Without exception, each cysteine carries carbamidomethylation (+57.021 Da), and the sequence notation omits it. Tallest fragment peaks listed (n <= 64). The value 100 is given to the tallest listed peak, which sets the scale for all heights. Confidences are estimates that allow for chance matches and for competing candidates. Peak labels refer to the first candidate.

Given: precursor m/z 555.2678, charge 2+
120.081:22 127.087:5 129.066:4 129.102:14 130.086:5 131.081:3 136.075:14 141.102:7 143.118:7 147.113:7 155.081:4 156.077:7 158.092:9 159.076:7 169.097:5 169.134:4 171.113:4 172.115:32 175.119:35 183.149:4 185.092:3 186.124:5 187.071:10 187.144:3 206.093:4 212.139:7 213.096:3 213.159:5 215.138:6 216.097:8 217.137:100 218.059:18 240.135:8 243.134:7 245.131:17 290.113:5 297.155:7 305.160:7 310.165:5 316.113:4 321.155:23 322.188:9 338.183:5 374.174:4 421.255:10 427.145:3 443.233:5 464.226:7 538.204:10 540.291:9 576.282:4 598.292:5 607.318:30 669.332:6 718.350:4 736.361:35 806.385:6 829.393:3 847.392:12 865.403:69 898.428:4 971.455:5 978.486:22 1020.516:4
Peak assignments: y1 +R at 175.119; y2 +F at 322.188; y3 +V at 421.255; y5 +GE at 607.318; y6 +E at 736.361; y7 +E at 865.403; y8 +L at 978.486; b2 +ML at 245.131; b3 +E at 374.174; y1-NH3 at 158.092; y2-NH3 at 305.160; y6-H2O at 718.350; y7-H2O at 847.392; a2 at 217.137; internal-EG-CO at 159.076; internal-EG at 187.071; internal-LE-CO at 215.138; internal-LE at 243.134; internal-EEG at 316.113; immonium F at 120.081
Candidate sequences:
1. MLEEGEVFR | secure, 99%
PTMs: none
Elemental formula: C48H76N12O16S
Monoisotopic mass: 1108.5223 Da
Matched intensity: 58%
Protein match: Enoyl-CoA hydratase/carnithine racemase (Rmet_0389, Q1LRF1)
Taxon: Cupriavidus metallidurans
Precursor neutral mass: 1108.521 Da
Order taken from the database: G5-E6

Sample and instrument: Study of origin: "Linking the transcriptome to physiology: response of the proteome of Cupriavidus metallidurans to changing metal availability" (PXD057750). The sample comes from Cupriavidus metallidurans CH34. The digest was prepared with trypsin. Peptides were fragmented with HCD and the spectra were recorded on Orbitrap Exploris 480.